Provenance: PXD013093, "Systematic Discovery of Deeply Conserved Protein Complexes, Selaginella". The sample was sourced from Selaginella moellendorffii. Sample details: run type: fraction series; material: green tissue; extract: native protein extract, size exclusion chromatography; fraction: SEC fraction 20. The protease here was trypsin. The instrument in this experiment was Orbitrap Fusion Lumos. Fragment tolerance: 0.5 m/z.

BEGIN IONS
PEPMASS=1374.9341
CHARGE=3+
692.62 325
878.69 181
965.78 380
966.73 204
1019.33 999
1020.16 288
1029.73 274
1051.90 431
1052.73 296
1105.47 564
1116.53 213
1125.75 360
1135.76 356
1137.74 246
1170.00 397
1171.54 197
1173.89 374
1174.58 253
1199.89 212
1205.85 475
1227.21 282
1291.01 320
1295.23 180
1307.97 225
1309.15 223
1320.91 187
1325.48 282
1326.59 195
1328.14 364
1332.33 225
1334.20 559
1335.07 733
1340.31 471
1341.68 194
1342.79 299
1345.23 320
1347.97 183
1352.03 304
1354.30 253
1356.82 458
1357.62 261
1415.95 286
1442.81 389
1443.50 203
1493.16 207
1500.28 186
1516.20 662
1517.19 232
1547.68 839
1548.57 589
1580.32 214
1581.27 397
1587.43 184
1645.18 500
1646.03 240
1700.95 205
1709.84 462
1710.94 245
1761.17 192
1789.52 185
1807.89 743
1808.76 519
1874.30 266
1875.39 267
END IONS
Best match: no peptide assigned
Observed mass: 4121.780 Da